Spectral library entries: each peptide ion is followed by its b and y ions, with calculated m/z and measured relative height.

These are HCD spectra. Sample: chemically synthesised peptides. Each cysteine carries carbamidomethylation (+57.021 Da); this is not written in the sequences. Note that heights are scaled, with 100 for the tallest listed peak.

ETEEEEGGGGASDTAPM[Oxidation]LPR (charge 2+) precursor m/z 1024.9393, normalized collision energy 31
175.119 <7> [y1]
231.098 <13> [b2]
272.172 <46> [y2]
360.140 <18> [b3]
385.256 <12> [y3]
489.183 <12> [b4]
532.291 <2> [y4]
618.225 <10> [b5]
629.344 <100> [y5]
700.381 <23> [y6]
747.268 <3> [b6]
801.429 <23> [y7]
916.456 <13> [y8]
918.332 <3> [b9]
975.354 <3> [b10]
1003.488 <34> [y9]
1046.391 <3> [b11]
1074.525 <12> [y10]
1131.546 <14> [y11]
1188.568 <19> [y12]
1245.589 <24> [y13]
1302.611 <50> [y14]
1431.653 <22> [y15]
1560.696 <8> [y16]
1689.738 <2> [y17]

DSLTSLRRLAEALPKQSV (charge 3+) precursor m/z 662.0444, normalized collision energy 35
118.086 <10> [y1]
203.066 <3> [b2]
205.118 <18> [y2]
316.150 <6> [b3]
333.177 <5> [y3]
461.272 <2> [y4]
465.262 <3> [b8 2+]
557.322 <6> [b10 2+]
558.325 <6> [y5]
621.844 <17> [b11 2+]
657.362 <37> [b12 2+]
713.904 <94> [b13 2+]
762.431 <7> [b14 2+]
826.478 <100> [b15 2+]
834.991 <5> [y15 2+]
890.507 <9> [b16 2+]

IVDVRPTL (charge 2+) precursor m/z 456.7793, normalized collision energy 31
213.160 <10> [b2]
328.187 <2> [b3]
330.202 <8> [y3]
486.303 <5> [y4]
585.372 <56> [y5]
700.399 <100> [y6]
781.457 <1> [b7]
799.467 <29> [y7]

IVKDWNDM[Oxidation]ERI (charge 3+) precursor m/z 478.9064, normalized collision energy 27
132.102 <10> [y1]
213.160 <18> [b2]
288.203 <6> [y2]
417.246 <11> [y3]
564.281 <15> [y4]
611.780 <100> [y9 2+]
652.309 <6> [b10 2+]
661.314 <81> [y10 2+]
679.308 <24> [y5]
793.351 <7> [y6]
979.430 <7> [y7]
1094.457 <21> [y8]

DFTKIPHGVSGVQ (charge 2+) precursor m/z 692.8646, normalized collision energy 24
147.076 <58> [y1]
246.145 <9> [y2]
263.103 <17> [b2]
303.166 <5> [y3]
364.150 <19> [b3]
390.198 <33> [y4]
448.735 <4> [b8 2+]
489.267 <6> [y5]
492.245 <22> [b4]
498.269 <7> [b9 2+]
511.293 <10> [y10 2+]
541.785 <8> [b10 2+]
546.288 <18> [y6]
561.817 <34> [y11 2+]
570.296 <26> [b11 2+]
605.329 <75> [b5]
619.830 <72> [b12 2+]
635.351 <26> [y12 2+]
683.347 <15> [y7]
702.382 <6> [b6]
780.400 <100> [y8]
839.441 <16> [b7]
893.484 <24> [y9]
896.462 <3> [b8]
995.531 <24> [b9]
1021.579 <9> [y10]
1082.563 <5> [b10]
1122.627 <7> [y11]
1139.584 <4> [b11]
1238.653 <16> [b12]

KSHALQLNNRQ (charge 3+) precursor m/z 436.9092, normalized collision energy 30
147.076 <56> [y1]
269.161 <15> [b5 2+]
303.178 <10> [y2]
333.190 <17> [b6 2+]
417.220 <30> [y3]
424.230 <28> [b4]
531.263 <100> [y4]
537.314 <20> [b5]
644.347 <79> [y5]
665.373 <20> [b6]
772.406 <25> [y6]